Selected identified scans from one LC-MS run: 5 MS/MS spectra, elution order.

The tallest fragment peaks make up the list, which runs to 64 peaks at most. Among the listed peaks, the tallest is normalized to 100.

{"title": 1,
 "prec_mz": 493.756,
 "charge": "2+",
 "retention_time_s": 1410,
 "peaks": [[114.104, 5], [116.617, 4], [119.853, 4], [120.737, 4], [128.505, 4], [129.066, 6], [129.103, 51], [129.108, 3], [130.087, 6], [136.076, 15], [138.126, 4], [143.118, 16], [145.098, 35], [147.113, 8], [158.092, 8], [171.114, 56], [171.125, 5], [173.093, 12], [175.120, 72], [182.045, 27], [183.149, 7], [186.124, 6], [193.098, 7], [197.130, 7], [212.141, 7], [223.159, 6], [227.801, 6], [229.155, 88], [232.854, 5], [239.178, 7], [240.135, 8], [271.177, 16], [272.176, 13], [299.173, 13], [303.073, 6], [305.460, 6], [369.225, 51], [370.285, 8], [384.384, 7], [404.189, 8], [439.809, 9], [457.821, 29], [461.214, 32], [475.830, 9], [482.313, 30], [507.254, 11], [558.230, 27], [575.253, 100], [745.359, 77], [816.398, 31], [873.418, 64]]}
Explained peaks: 129.066: int GA, 143.118: a2+, 158.092: y1-NH3+, 171.114: b2+, 175.120: y1+, 271.177: a4+, 299.173: b4+, 404.189: y3+, 461.214: y4+, 558.230: y5-NH3+, 575.253: y5+, 745.359: y7+, 816.398: y8+, 873.418: y9+
Top hit: IGAGINGNDR
Confidence in the match: 99%
Modifications: none; Formula: C39H67N15O15; Backbone bonds with an ion: 8 of 9; From protein: Adhesion G-protein coupled receptor V1 (ADGRV1, Q8WXG9)

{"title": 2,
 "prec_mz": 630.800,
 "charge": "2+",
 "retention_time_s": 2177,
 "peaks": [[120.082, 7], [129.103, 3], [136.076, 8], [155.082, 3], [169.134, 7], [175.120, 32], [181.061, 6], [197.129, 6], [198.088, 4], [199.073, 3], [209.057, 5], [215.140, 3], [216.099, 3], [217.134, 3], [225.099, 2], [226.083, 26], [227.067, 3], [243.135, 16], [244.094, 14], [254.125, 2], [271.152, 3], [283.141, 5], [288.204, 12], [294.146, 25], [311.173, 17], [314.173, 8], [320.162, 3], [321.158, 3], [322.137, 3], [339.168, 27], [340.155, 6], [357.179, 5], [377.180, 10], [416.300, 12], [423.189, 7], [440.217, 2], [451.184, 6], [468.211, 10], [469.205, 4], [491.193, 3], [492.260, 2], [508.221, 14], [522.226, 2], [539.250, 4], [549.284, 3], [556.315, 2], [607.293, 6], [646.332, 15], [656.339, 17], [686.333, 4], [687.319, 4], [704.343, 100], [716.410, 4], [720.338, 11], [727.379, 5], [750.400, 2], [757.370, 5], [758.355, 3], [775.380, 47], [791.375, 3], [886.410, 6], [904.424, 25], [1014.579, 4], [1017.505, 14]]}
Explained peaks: 169.134: int PV-CO, 175.120: y1+, 197.129: int PV, 215.140: int LE-CO, 216.099: a2+, 226.083: b2-H2O+, 227.067: b2-NH3+, 243.135: int LE, 244.094: b2+, 314.173: int LEA, 339.168: b3-H2O+, 340.155: b3-NH3+, 357.179: b3+, 377.180: y3+, 468.211: b4-H2O+, 491.193: y4-NH3+, 508.221: y4+, 539.250: b5-H2O+, 607.293: y5+, 686.333: y6-H2O+, 687.319: y6-NH3+, 704.343: y6+, 757.370: y7-H2O+, 758.355: y7-NH3+, 775.380: y7+, 886.410: y8-H2O+, 904.424: y8+, 1017.505: y9+
Top hit: Q[Deamidated]NLEAPVMSDR
Confidence in the match: 90%
Competing matches: QN[Deamidated]LEAPVMSDR (5%)
Modifications: deamidation on Q1; Formula: C51H85N15O20S; Backbone bonds with an ion: 8 of 10; From protein: Probable inactive serine protease 37 (PRSS37, A4D1T9)

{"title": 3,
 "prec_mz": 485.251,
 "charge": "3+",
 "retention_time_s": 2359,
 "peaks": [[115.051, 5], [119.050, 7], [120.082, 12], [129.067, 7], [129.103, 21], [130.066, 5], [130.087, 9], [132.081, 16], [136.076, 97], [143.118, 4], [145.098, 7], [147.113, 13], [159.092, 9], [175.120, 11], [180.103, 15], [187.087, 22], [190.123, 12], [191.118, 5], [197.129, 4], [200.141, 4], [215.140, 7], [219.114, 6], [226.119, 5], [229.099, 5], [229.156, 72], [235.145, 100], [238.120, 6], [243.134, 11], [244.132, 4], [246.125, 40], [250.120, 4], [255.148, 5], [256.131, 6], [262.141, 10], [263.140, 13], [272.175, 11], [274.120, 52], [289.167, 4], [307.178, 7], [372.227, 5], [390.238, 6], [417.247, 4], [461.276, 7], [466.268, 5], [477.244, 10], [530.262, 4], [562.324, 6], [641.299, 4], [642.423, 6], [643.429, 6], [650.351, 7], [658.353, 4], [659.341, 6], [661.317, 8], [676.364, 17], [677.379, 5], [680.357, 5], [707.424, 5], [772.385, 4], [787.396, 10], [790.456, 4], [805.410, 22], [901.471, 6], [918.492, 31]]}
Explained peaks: 129.103: y1-H2O+, 130.087: y1-NH3+, 136.076: immonium Y, 147.113: y1+, 159.092: immonium W, 200.141: int AK, 215.140: int IE-CO, 235.145: a2+, 243.134: int IE, 244.132: y2-H2O+, 246.125: int SW-CO, 262.141: y2+, 263.140: b2+, 274.120: int SW, 372.227: y3-H2O+, 390.238: y3+, 461.276: y4+, 562.324: y5+, 658.353: y6-H2O+, 659.341: y6-NH3+, 676.364: y6+, 787.396: y7-H2O+, 805.410: y7+, 901.471: y8-NH3+, 918.492: y8+
Top hit: YVSWIENTAKDK
Confidence in the match: 99%
Modifications: none; Formula: C66H100N16O21; Backbone bonds with an ion: 9 of 11; From protein: Probable inactive serine protease 37 (PRSS37, A4D1T9)

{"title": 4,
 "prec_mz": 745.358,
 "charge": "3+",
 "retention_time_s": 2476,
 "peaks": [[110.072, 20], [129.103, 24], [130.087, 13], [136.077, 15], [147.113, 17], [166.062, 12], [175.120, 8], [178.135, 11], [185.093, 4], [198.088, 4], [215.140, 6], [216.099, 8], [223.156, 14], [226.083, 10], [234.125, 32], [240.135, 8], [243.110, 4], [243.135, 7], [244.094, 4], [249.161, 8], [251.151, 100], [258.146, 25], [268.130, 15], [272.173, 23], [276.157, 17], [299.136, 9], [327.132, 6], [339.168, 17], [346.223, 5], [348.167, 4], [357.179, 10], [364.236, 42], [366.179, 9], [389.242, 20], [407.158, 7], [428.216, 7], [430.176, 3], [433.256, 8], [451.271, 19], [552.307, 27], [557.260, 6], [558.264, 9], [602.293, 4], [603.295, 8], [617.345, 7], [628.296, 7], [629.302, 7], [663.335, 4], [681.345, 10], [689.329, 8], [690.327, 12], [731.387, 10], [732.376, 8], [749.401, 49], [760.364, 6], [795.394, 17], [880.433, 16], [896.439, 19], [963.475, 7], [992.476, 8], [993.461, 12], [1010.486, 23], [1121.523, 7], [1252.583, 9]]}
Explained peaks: 110.072: immonium H, 129.103: y1-H2O+, 130.087: y1-NH3+, 136.077: immonium Y, 147.113: y1+, 185.093: int SP, 198.088: int TN-H2O, 215.140: int LE-CO, 216.099: int TN, 223.156: a2+, 226.083: int NE-H2O, 243.110: int NQ, 243.135: int LE, 244.094: int NE, 251.151: b2+, 258.146: y2-H2O+, 276.157: y2+, 299.136: int PSN, 346.223: b3-H2O+, 364.236: b3+, 389.242: y3+, 407.158: int NEY, 430.176: int PSNM, 433.256: b4-H2O+, 451.271: b4+, 552.307: y4+, 603.295: b11-H2O++, 617.345: b6-H2O+, 663.335: y5-H2O+, 681.345: y5+, 731.387: b7-H2O+, 732.376: b7-NH3+, 749.401: b7+, 795.394: y6+, 880.433: b8+, 896.439: y7+, 963.475: b9-H2O+, 992.476: y8-H2O+, 993.461: y8-NH3+, 1010.486: y8+, 1121.523: y9-NH3+, 1252.583: y10+
Top hit: LHISPSNMTNQNTNEYLEK selected as M+1
Confidence in the match: 90%
Modifications: none; Formula: C94H149N27O34S; Backbone bonds with an ion: 14 of 18; From protein: Histone deacetylase 1 (HDAC1, Q13547)

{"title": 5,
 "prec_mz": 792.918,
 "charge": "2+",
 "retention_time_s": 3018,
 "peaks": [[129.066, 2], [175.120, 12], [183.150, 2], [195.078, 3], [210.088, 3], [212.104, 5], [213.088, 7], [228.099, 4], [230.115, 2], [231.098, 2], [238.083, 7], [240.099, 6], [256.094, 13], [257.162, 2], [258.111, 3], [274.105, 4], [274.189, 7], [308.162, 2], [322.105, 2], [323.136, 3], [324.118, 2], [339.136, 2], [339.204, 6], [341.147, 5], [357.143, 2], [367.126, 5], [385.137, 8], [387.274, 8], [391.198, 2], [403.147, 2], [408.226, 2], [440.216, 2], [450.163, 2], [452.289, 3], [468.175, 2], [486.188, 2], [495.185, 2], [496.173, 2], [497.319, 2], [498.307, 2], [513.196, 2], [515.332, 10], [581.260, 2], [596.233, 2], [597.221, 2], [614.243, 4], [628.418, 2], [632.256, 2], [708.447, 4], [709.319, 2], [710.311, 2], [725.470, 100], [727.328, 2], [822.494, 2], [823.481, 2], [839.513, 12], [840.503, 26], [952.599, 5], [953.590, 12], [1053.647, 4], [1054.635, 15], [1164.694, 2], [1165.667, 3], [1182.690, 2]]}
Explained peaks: 175.120: y1+, 212.104: int QT-H2O, 213.088: int N[Deamidated]P, 230.115: int QT, 231.098: int TE, 240.099: int EQ-H2O, 256.094: b3-H2O+, 257.162: y2-NH3+, 258.111: int EQ, 274.105: b3+, 274.189: y2+, 339.204: int PIQ, 385.137: b4-H2O+, 387.274: y3+, 403.147: b4+, 452.289: int PIQI, 497.319: y4-H2O+, 498.307: y4-NH3+, 513.196: b5-H2O+, 515.332: y4+, 614.243: b6-H2O+, 628.418: y5+, 632.256: b6+, 708.447: y6-NH3+, 725.470: y6+, 727.328: b7-H2O+, 840.503: y7+, 953.590: y8+, 1054.635: y9+, 1165.667: y10-NH3+, 1182.690: y10+
Top hit: DGTEQTIN[Deamidated]PIQIVR
Confidence in the match: 99%
Modifications: deamidation on N8; Formula: C67H113N19O25; Backbone bonds with an ion: 11 of 13; From protein: Probable inactive serine protease 37 (PRSS37, A4D1T9)

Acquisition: The sample was sourced from Homo sapiens. The protein sample was treated with trypsin for digestion. Precursors were fragmented using HCD.